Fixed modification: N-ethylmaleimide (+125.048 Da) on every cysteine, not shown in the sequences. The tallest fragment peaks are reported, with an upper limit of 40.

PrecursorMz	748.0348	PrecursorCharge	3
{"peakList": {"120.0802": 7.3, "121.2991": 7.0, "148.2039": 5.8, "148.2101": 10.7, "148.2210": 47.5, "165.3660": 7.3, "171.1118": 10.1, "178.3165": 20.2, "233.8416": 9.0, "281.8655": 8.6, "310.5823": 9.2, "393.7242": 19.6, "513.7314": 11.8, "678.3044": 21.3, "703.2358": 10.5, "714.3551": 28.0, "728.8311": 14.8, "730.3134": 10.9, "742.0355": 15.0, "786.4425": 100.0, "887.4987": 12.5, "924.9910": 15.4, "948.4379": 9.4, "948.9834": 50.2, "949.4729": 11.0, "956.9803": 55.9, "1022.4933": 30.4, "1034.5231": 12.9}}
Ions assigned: 786.4425 -> y7, 393.7242 -> y7(2+), 887.4987 -> y8 +T, 1034.5231 -> y9 +M[+15.9949], 956.9803 -> y18(2+), 1022.4933 -> y19(2+) +M, 714.3551 -> y20(3+) +P, 678.3044 -> b13(2+), 728.8311 -> b14(2+) +T, 171.1118 -> a2, 742.0355 -> parent-18(3+)
Assignment: TPMPSRPESPGAM[+15.9949]TPSINSLR
Confidence: medium
Alternative assignments: TPM[+15.9949]PSRPESPGAMTPSINSLR - very low
Same sequence; the site is what is uncertain.

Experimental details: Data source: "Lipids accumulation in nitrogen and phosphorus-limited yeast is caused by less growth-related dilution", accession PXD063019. Organisms in this study: Yarrowia lipolytica and Rhodotorula toruloides. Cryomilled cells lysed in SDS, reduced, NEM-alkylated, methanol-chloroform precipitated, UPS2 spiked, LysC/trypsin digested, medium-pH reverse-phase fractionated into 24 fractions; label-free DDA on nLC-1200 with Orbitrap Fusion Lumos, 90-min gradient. Conditions of this sample: strain: IFO0880; material: cells; method: label-free data-dependent acquisition, Orbitrap Fusion Lumos. Digestion was done with trypsin. Fragmentation mode: HCD.